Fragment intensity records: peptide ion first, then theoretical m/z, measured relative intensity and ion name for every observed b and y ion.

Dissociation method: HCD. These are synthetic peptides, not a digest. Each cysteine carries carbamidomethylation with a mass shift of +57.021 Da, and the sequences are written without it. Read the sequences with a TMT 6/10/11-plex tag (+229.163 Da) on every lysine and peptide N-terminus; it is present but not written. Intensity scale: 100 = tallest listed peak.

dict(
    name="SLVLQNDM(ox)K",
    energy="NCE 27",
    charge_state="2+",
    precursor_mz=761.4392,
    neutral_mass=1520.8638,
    peakList={317.2022: (34, "b1"), 376.2757: (28, "y1"), 430.2863: (63, "b2"), 497.2655: (4, "y6^2+"), 523.3112: (99, "y2"), 529.3547: (100, "b3"), 638.3381: (12, "y3"), 642.4388: (59, "b4"), 770.4974: (41, "b5"), 880.4396: (23, "y5"), 884.5403: (10, "b6"), 993.5236: (32, "y6"), 999.5672: (72, "b7"), 1092.5920: (11, "y7"), 1146.6027: (4, "b8"), 1205.6761: (6, "y8")}
)

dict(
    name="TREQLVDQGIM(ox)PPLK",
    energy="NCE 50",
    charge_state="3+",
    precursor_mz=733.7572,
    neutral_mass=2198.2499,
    peakList={244.1631: (7, "b2^2+"), 293.7099: (10, "y3^2+"), 308.6844: (13, "b3^2+"), 331.2179: (13, "b1"), 342.2363: (2, "y4^2+"), 372.7137: (27, "b4^2+"), 376.2757: (100, "y1"), 415.7540: (15, "y5^2+"), 478.7899: (10, "b6^2+"), 487.3190: (12, "b2"), 489.3598: (49, "y2"), 500.8068: (5, "y7^2+"), 536.3034: (80, "b7^2+"), 586.4125: (80, "y3"), 600.3327: (19, "b8^2+"), 616.3616: (26, "b3"), 628.8434: (7, "b9^2+"), 683.4653: (29, "y4"), 744.4202: (13, "b4"), 830.5007: (7, "y5"), 857.5042: (9, "b5"), 956.5726: (6, "b6"), 1000.6063: (3, "y7"), 1071.5996: (34, "b7"), 1199.6582: (3, "b8"), 1256.6797: (5, "b9"), 1342.7601: (2, "y10")}
)

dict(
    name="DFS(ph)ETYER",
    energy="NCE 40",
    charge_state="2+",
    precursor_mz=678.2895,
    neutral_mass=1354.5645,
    peakList={175.1190: (100, "y1"), 304.1616: (10, "y2"), 345.1971: (56, "b1"), 467.2249: (11, "y3"), 492.2656: (15, "b2"), 568.2725: (27, "y4"), 697.3151: (9, "y5")}
)

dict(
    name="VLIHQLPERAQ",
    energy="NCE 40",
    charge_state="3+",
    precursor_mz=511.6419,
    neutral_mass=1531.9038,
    peakList={300.6586: (6, "y5^2+"), 329.2386: (29, "b1"), 346.7365: (20, "b4^2+"), 374.2146: (12, "y3"), 410.7657: (24, "b5^2+"), 442.3227: (87, "b2"), 467.3078: (3, "b6^2+"), 489.7594: (2, "y8^2+"), 503.2572: (5, "y4"), 555.4067: (100, "b3"), 600.3100: (82, "y5"), 692.4656: (21, "b4"), 713.3940: (31, "y6"), 841.4526: (20, "y7"), 978.5115: (3, "y8")}
)

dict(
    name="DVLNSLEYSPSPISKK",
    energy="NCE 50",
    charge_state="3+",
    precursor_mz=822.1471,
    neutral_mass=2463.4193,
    peakList={345.1971: (100, "b1"), 376.2757: (17, "y1"), 410.7865: (1, "y3^2+"), 444.2656: (59, "b2"), 515.8549: (2, "y5^2+"), 557.3496: (42, "b3"), 559.3709: (1, "y6^2+"), 671.3926: (45, "b4"), 733.5336: (3, "y2"), 758.4246: (33, "b5"), 820.5657: (6, "y3"), 871.5087: (6, "b6"), 1000.5513: (7, "b7"), 1030.7025: (2, "y5")}
)

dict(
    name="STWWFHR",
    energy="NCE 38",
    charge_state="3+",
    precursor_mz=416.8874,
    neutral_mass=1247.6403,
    peakList={156.5926: (8, "y2^2+"), 175.1190: (100, "y1"), 230.1268: (4, "y3^2+"), 312.1779: (36, "y2"), 317.2022: (40, "b1"), 418.2499: (87, "b2"), 459.2463: (81, "y3"), 604.3292: (34, "b3"), 645.3256: (32, "y4"), 790.4086: (3, "b4")}
)

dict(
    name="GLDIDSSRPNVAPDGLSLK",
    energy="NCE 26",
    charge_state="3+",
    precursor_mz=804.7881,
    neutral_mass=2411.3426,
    peakList={515.3027: (25, "b3"), 743.4137: (50, "b5"), 746.4974: (50, "y5"), 833.9335: (100, "b14^2+"), 835.4753: (75, "y14^2+"), 949.5309: (50, "y16^2+")}
)

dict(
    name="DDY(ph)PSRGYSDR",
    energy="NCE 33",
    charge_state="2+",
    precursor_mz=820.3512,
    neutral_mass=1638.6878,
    peakList={175.1190: (100, "y1"), 290.1459: (6, "y2"), 345.1971: (37, "b1"), 460.2241: (71, "b2"), 540.2413: (6, "y4"), 590.7428: (20, "y9^2+"), 597.2627: (15, "y5"), 648.2562: (28, "y10^2+"), 703.2538: (17, "b3"), 733.2953: (37, "b10^2+"), 937.4486: (9, "y8"), 1180.4783: (20, "y9"), 1295.5052: (6, "y10"), 1465.5834: (19, "b10")}
)

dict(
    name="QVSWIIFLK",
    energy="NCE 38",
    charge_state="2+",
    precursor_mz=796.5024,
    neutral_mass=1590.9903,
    peakList={358.2288: (100, "b1"), 376.2757: (81, "y1"), 457.2972: (54, "b2"), 489.3598: (47, "y2"), 544.3292: (51, "b3"), 636.4282: (69, "y3"), 730.4086: (52, "b4"), 749.5123: (59, "y4"), 843.4926: (71, "b5"), 862.5963: (27, "y5"), 956.5767: (47, "b6"), 1048.6757: (12, "y6"), 1103.6451: (20, "b7"), 1135.7076: (24, "y7"), 1216.7291: (10, "b8"), 1234.7761: (14, "y8")}
)

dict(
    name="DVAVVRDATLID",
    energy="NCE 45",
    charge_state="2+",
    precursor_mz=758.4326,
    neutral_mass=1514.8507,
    peakList={247.1288: (9, "y2"), 345.1971: (97, "b1"), 435.2740: (9, "b6^2+"), 444.2656: (45, "b2"), 492.7874: (26, "b7^2+"), 515.3027: (95, "b3"), 528.3060: (5, "b8^2+"), 578.8298: (10, "b9^2+"), 614.3711: (100, "b4"), 635.3718: (4, "b10^2+"), 713.4395: (26, "b5"), 803.4258: (2, "y7"), 902.4942: (2, "y8"), 1001.5626: (2, "y9"), 1055.6046: (1, "b8"), 1072.5997: (3, "y10"), 1156.6523: (2, "b9"), 1171.6681: (13, "y11")}
)

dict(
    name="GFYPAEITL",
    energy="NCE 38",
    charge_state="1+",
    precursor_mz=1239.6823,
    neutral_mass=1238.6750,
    peakList={233.1496: (3, "y2"), 287.1917: (43, "b1"), 434.2601: (100, "b2"), 597.3234: (73, "b3"), 643.3661: (1, "y6"), 694.3762: (8, "b4"), 765.4133: (19, "b5"), 894.4559: (32, "b6"), 1007.5400: (4, "b7"), 1108.5876: (1, "b8")}
)

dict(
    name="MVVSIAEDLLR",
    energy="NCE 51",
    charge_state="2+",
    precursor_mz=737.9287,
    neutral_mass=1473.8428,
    peakList={175.1190: (100, "y1"), 288.2030: (12, "y2"), 361.2107: (98, "b1"), 401.2871: (40, "y3"), 460.2791: (64, "b2"), 516.3140: (8, "y4"), 559.3475: (38, "b3"), 645.3566: (2, "y5"), 646.3796: (51, "b4"), 716.3937: (2, "y6"), 759.4636: (7, "b5"), 829.4778: (1, "y7"), 830.5007: (5, "b6"), 916.5098: (2, "y8"), 959.5433: (1, "b7"), 1074.5703: (2, "b8")}
)

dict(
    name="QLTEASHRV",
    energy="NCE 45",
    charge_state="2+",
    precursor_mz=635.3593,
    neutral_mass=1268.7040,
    peakList={274.1874: (16, "y2"), 358.2288: (100, "b1"), 411.2463: (12, "y3"), 471.3128: (39, "b2"), 498.2783: (6, "y4"), 569.3154: (30, "y5"), 572.3605: (30, "b3"), 576.8198: (8, "b8^2+"), 698.3580: (8, "y6"), 701.4031: (67, "b4"), 772.4402: (44, "b5"), 799.4057: (10, "y7"), 859.4723: (35, "b6"), 912.4897: (19, "y8"), 996.5312: (15, "b7")}
)

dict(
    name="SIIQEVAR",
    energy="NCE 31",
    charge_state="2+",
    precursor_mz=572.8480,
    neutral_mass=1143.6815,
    peakList={175.1190: (75, "y1"), 246.1561: (3, "y2"), 317.2022: (21, "b1"), 345.2245: (50, "y3"), 430.2863: (27, "b2"), 474.2671: (6, "y4"), 543.3704: (34, "b3"), 602.3256: (13, "y5"), 671.4290: (34, "b4"), 715.4097: (24, "y6"), 800.4716: (100, "b5"), 828.4938: (23, "y7"), 899.5400: (42, "b6"), 970.5771: (39, "b7")}
)